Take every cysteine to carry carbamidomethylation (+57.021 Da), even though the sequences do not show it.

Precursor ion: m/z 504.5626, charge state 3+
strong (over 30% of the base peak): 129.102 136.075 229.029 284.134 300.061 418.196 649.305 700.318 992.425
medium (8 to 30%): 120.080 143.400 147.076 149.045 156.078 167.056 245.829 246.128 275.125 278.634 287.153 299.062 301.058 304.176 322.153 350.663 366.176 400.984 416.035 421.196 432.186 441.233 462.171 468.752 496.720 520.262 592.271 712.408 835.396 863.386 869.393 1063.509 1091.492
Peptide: FRHDSGYEVHHQ (very high)
PTMs: none
Elemental formula: C66H90N22O20
Calculated mass: 1510.6702 Da
Explained intensity: 59%
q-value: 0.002
Source protein: Amyloid-beta precursor protein (APP, P05067)
Termini: one end was not made by the enzyme
Residues the ladder does not order: F1-R2
Annotated peaks: 136.08 -> immonium Y, 284.13 -> y(2), 700.32 -> b(6), 649.31 -> y(5), 992.43 -> b(8), 120.08 -> immonium F, 1091.49 -> b(9), 350.66 -> b(6)^2+, 520.26 -> y(4), 278.63 -> b(4)^2+, 147.08 -> y(1), 863.39 -> b(7), 275.13 -> int. HH, 322.15 -> b(5)^2+, 421.20 -> y(3), 287.15 -> b(2)-NH3, 304.18 -> b(2), 366.18 -> int. EVH, 869.39 -> y(7), 441.23 -> b(3), 496.72 -> b(8)^2+, 432.19 -> b(7)^2+

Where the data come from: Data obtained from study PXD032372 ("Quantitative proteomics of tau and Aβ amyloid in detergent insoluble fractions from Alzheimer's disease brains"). The sample material stems from Homo sapiens. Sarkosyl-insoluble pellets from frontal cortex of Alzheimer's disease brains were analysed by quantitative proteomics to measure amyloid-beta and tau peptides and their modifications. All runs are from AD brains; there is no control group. Conditions of this sample: material: frontal cortex; clinical group: Alzheimer's disease. Protein digestion was performed with Lys-N. Fragment spectra were generated by HCD and measured on Orbitrap Eclipse.